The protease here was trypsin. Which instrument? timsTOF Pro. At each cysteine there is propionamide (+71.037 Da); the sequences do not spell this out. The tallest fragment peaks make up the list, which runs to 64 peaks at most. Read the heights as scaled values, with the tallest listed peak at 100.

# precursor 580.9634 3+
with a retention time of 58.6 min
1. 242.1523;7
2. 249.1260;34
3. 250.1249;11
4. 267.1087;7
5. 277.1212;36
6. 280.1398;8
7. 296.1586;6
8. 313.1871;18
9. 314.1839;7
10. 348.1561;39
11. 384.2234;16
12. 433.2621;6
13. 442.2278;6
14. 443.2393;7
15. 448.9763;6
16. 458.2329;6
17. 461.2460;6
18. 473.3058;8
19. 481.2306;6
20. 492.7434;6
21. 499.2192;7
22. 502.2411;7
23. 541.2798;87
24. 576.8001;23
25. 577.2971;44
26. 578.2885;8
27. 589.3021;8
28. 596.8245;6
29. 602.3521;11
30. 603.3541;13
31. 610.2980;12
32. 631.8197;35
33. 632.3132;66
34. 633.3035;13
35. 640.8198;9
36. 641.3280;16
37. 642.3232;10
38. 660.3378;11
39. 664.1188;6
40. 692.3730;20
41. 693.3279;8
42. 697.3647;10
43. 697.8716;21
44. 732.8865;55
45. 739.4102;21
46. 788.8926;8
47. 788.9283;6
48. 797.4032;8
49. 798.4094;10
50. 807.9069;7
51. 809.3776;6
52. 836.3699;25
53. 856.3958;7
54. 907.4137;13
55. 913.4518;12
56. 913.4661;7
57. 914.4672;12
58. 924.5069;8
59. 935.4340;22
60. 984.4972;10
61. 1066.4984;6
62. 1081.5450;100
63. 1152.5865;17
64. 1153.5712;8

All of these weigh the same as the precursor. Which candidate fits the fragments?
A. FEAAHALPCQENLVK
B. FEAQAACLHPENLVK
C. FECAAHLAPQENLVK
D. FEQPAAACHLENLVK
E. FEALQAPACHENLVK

E fits best.

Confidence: 99%
Interpreted peaks: 473.3058 [y4+], 602.3521 [y5+], 739.4102 [y6+], 913.4518 [y7+], 984.4972 [y8+], 492.7434 [y8++], 1081.5450 [y9+], 541.2798 [y9++], 1152.5865 [y10+], 576.8001 [y10++], 640.8198 [y11++], 697.3647 [y12++], 732.8865 [y13++], 797.4032 [y14++], 277.1212 [b2+], 348.1561 [b3+], 461.2460 [b4+], 589.3021 [b5+], 660.3378 [b6+], 631.8197 [y11-H2O++], 632.3132 [y11-NH3++], 642.3232 [b6-H2O+], 788.8926 [b14-H2O++], 249.1260 [a2+], 242.1523 [int. LQ], 267.1087 [int. HE], 313.1871 [int. ALQ], 384.2234 [int. ALQA], 442.2278 [int. EALQ]